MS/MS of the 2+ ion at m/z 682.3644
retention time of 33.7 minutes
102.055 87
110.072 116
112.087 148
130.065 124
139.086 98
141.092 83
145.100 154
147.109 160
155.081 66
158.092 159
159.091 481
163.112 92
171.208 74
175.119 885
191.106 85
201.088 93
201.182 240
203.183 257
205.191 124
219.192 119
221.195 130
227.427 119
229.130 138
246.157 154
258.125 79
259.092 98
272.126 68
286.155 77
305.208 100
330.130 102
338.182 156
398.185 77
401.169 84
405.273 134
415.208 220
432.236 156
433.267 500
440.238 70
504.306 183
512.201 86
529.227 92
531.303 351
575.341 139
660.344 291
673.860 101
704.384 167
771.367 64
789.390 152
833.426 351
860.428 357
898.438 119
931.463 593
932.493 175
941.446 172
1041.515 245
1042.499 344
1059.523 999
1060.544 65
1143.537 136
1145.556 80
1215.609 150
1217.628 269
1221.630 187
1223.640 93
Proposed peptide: (itraq8)-QAAEEVWAR
Confidence in the match: high, 99%
Modifications: an iTRAQ 8-plex tag on the N-terminus
Elemental formula: C53[13C]7H94N17[15N]O18
Precursor error: -4.1 ppm
Intensity explained: 55%
Backbone bonds with an ion: 8 of 8
Order not fixed by the main ion series: none
Explained peaks: [(102.055, "E immonium"), (112.087, "R-NH3 immonium"), (158.092, "y_1-NH3"), (159.091, "W immonium"), (175.119, "y_1"), (201.088, "internal AE"), (229.130, "y_2-NH3"), (246.157, "y_2"), (258.125, "internal WA"), (259.092, "internal EE"), (272.126, "internal AAE"), (286.155, "internal VW"), (330.130, "internal AEE"), (401.169, "internal AAEE"), (405.273, "a_1"), (415.208, "y_3-NH3"), (432.236, "y_3"), (433.267, "b_1"), (504.306, "b_2"), (531.303, "y_4"), (575.341, "b_3"), (660.344, "y_5"), (673.860, "precursor-NH3++"), (704.384, "b_4"), (771.367, "y_6-H2O"), (789.390, "y_6"), (833.426, "b_5"), (860.428, "y_7"), (931.463, "y_8"), (932.493, "b_6")]

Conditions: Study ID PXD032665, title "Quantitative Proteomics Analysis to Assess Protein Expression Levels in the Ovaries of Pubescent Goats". The sample under study is from Capra hircus. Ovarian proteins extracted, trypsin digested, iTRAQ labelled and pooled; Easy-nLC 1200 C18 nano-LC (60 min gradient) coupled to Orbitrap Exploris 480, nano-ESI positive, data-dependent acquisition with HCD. The sample: strain: Anhui white goat; material: ovary; itraq mix: prepubertal and pubertal ovaries. Digestion: trypsin.